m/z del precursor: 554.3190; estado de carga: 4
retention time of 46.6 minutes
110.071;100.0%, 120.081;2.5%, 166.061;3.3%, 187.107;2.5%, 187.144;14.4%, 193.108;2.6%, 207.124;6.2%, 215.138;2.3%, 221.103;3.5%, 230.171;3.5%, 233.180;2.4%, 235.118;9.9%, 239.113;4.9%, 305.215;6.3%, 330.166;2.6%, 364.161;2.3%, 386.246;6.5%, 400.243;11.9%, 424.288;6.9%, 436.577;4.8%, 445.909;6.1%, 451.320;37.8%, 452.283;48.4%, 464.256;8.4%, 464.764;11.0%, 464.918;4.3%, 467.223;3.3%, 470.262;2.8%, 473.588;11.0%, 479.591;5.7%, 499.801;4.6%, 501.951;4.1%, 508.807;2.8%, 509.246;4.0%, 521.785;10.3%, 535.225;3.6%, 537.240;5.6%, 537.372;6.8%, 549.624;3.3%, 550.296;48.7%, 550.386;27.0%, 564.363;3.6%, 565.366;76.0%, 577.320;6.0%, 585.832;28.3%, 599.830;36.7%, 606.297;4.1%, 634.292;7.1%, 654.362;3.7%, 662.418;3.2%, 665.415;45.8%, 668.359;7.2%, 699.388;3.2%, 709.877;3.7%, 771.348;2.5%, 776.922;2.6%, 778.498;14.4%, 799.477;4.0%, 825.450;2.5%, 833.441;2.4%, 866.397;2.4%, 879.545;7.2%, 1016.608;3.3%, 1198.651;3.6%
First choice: [TMTpro]-FIPHENGVHTIDVK[TMTpro]
Match confidence: 0.99
Elemental formula: C89[13C]14H162N22[15N]4O27; Theoretical neutral mass: 2213.2454 Da; Precursor mass error: +0.7 ppm; Explained intensity: 83%; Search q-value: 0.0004; Residues the ladder does not order: none
Fragment annotation:
110.071;100.0% [imm. H], 120.081;2.5% [imm. F], 166.061;3.3% [?], 187.107;2.5% [?], 187.144;14.4% [internal TI-CO], 193.108;2.6% [?], 207.124;6.2% [internal PH-CO], 215.138;2.3% [internal TI], 221.103;3.5% [internal HT-H2O], 230.171;3.5% [?], 233.180;2.4% [?], 235.118;9.9% [internal PH], 239.113;4.9% [internal HT], 305.215;6.3% [intact tag], 330.166;2.6% [internal TID], 364.161;2.3% [internal PHE], 386.246;6.5% [?], 400.243;11.9% [b4²⁺], 424.288;6.9% [a1], 436.577;4.8% [?], 445.909;6.1% [b9³⁺], 451.320;37.8% [y1], 452.283;48.4% [b1], 464.256;8.4% [?], 464.764;11.0% [b5²⁺], 464.918;4.3% [?], 467.223;3.3% [internal HTID], 470.262;2.8% [?], 473.588;11.0% [?], 479.591;5.7% [b10³⁺], 499.801;4.6% [y6-H2O²⁺], 501.951;4.1% [?], 508.807;2.8% [y6²⁺], 509.246;4.0% [?], 521.785;10.3% [b6²⁺], 535.225;3.6% [internal PHENG], 537.240;5.6% [?], 537.372;6.8% [a2], 549.624;3.3% [?], 550.296;48.7% [b7²⁺], 550.386;27.0% [y2], 564.363;3.6% [?], 565.366;76.0% [b2], 577.320;6.0% [?], 585.832;28.3% [?], 599.830;36.7% [b8²⁺], 606.297;4.1% [?], 634.292;7.1% [internal PHENGV], 654.362;3.7% [?], 662.418;3.2% [b3], 665.415;45.8% [y3], 668.359;7.2% [b9²⁺], 699.388;3.2% [y10-H2O²⁺], 709.877;3.7% [b10-H2O²⁺], 771.348;2.5% [?], 776.922;2.6% [y11²⁺], 778.498;14.4% [y4], 799.477;4.0% [b4], 825.450;2.5% [y12²⁺], 833.441;2.4% [?], 866.397;2.4% [?], 879.545;7.2% [y5], 1016.608;3.3% [y6], 1198.651;3.6% [b8]

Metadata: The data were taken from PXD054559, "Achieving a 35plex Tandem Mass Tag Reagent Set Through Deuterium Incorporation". Origin (species): Homo sapiens. The peptides result from digestion with trypsin. Fragmentation used: HCD.